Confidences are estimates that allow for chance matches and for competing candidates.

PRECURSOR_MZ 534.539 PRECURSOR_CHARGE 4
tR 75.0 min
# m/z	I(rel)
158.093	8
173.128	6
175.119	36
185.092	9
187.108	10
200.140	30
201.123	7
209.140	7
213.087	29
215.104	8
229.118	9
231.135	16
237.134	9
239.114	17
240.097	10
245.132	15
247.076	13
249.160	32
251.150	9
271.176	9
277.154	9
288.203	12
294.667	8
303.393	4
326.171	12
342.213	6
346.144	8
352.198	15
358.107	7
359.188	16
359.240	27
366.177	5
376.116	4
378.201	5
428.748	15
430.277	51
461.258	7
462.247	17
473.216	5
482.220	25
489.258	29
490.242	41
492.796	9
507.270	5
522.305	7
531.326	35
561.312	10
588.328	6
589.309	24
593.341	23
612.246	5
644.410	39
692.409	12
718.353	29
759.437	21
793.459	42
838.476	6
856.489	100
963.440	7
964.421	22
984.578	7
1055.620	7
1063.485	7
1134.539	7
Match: QQIHVEMDVAKPDLTAALR (0.99)
Mods: none
Elemental formula: C92H155N27O29S
Bonds covered: 12 of 18
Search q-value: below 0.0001
Organism: Felis catus
Neutral mass: 2134.127 Da
Matched peaks:
856.49 → y8
430.28 → y4
490.24 → b4-NH3
644.41 → y6
175.12 → y1
531.33 → y5
200.14 → int. AK
718.35 → b6-NH3
489.26 → b4-H2O
213.09 → int. PD
359.24 → y3
482.22 → b8-H2O++
589.31 → y16+++
964.42 → b8-NH3
759.44 → y7
239.11 → b2-H2O
359.19 → b6-H2O++
352.20 → b3-H2O
245.13 → b4-H2O++
428.75 → y8++
247.08 → int. MD
288.20 → y2
326.17 → int. PDL
240.10 → b2-NH3
187.11 → int. DV-CO
185.09 → int. PD-CO
492.80 → y9++
271.18 → y2-NH3
251.15 → int. IH
237.13 → int. HV
229.12 → int. VE
346.14 → int. MDV
215.10 → int. DV
294.67 → b5-H2O++
158.09 → y1-NH3
358.11 → int. EMD-H2O
984.58 → y9
1063.49 → b9-NH3
201.12 → int. VE-CO
963.44 → b8-H2O
209.14 → int. HV-CO
1055.62 → y10
838.48 → y8-H2O
588.33 → b5-H2O
342.21 → a3
507.27 → b4
366.18 → int. HVE
376.12 → int. EMD

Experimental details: The sample comes from Felis catus. The sample: material: brain tissue; health: healthy. Enzyme used for proteolysis: trypsin. Fragmentation: HCD; instrument: Q Exactive HF.